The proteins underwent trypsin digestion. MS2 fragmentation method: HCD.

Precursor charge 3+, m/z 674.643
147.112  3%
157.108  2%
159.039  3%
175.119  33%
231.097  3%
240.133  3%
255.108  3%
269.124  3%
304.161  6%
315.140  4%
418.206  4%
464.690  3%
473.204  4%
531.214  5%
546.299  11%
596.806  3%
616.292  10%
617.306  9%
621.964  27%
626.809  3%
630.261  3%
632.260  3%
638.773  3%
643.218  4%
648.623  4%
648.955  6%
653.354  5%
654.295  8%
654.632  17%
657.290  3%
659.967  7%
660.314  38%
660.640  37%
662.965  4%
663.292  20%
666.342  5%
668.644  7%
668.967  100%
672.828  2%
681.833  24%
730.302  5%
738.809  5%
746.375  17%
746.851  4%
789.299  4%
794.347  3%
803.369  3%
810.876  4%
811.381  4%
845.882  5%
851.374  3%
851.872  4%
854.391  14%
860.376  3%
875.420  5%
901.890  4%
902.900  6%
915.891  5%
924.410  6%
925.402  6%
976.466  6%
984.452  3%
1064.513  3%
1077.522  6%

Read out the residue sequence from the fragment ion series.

The 3+ precursor ion, m/z 674.643, has neutral mass 2020.907 Da.

y series | from C-terminus | start H2O + H+ (19.018):
y1 175.119: +156.101 = R
y2 304.161: +129.042 = E
y3 418.206: +114.045 = N
y4 546.299: +128.093 = K
y6 746.375: +200.076 = a gap (could be A + E, in either order)
y7 875.420: +129.045 = E
y8 976.466: +101.046 = T
y9 1077.522: +101.056 = T
From the last y ion to the intact peptide (MH+): 944.39 = a gap that this step does not resolve

With a proton (1.007) as the starting point, the b ladder from the N-terminus reads:
b1 159.039: +158.032 = D with the terminal +43.01
b2 315.140: +156.101 = R
b4 531.214: +216.074 = a gap (could be D + T, or E + S, in either order)
b6 789.299: +258.085 = perhaps E + E

From b 789.299, y 1077.522 and the neutral mass: 156.10 = R

The steps fix [Carbamyl]-DR{216.074}{258.085}RTTE{200.076}KNER, where a mass stands for residues that they leave open.

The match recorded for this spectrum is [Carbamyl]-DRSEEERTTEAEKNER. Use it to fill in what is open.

SE accounts for the 216.074 gap (calc. 216.075).
EE accounts for the 258.085 gap (calc. 258.085).
AE accounts for the 200.076 gap (calc. 200.080).
Total: 2020.905 Da calculated, 2020.907 Da from the precursor.

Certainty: confident
Ions assigned: {"157.108": "y1-H2O", "159.039": "b1", "175.119": "y1", "231.097": "internal-TE", "304.161": "y2", "315.140": "b2", "418.206": "y3", "464.690": "b7-NH3(2+)", "473.204": "b7(2+)", "531.214": "b4", "546.299": "y4", "617.306": "y10(2+)", "621.964": "y15(3+)", "630.261": "b10-NH3(2+)", "638.773": "b10(2+)", "668.644": "precursor-H2O(3+)", "668.967": "precursor-NH3(3+)", "672.828": "y11-H2O(2+)", "681.833": "y11(2+)", "730.302": "b12-NH3(2+)", "738.809": "b12(2+)", "746.375": "y6", "789.299": "b6", "794.347": "b13-NH3(2+)", "810.876": "y13(2+)", "811.381": "y13(2+)+i", "845.882": "y14-NH3(2+)", "851.374": "b14-NH3(2+)", "851.872": "b14-NH3(2+)+i", "854.391": "y14(2+)", "875.420": "y7", "915.891": "b15-NH3(2+)", "924.410": "b15(2+)", "976.466": "y8", "1077.522": "y9"}